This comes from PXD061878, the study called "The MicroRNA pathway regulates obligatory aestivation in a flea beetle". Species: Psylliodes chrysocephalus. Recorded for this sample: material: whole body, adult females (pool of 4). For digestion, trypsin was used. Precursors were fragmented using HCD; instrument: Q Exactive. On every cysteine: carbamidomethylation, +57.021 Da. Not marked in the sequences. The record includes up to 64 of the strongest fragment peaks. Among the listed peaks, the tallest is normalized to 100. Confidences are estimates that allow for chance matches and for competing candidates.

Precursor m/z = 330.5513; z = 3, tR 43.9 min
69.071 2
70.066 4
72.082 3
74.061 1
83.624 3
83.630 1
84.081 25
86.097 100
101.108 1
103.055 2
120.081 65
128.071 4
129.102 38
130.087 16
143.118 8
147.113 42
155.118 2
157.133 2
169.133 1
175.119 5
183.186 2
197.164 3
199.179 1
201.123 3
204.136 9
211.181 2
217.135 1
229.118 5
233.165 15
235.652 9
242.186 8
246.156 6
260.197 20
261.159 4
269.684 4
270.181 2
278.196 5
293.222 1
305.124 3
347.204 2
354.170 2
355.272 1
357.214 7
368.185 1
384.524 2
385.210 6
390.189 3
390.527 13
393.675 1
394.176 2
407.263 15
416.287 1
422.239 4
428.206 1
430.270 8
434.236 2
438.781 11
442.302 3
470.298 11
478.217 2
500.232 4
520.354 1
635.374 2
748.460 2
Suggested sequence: IKLDIFIK (very high)
Molecular formula: C49H84N10O11 | Theoretical neutral mass: 988.6321 Da | Precursor mass error: -0.0 ppm | From protein: MIP18 family-like domain-containing protein (PSYICH_LOCUS11761, A0A9P0D0W6) | Protein's organism: Psylliodes chrysocephalus | Neutral mass: 988.632 Da | Stretches of unproven order: none
Assignments: 147.11: y1+; 74.06: y1++; 260.20: y2+; 407.26: y3+; 204.14: y3++; 520.35: y4+; 635.37: y5+; 748.46: y6+; 438.78: y7++; 242.19: b2+; 355.27: b3+; 470.30: b4+; 235.65: b4++; 129.10: y1-H2O+; 130.09: y1-NH3+; 430.27: y7-NH3++; 169.13: b3-H2O++; 357.21: b6-NH3++; 442.30: a4+; 201.12: int(LD-CO); 229.12: int(LD); 233.17: int(IF-CO); 261.16: int(IF); 84.08: K-NH3 immonium; 86.10: L/I immonium; 101.11: K immonium; 120.08: F immonium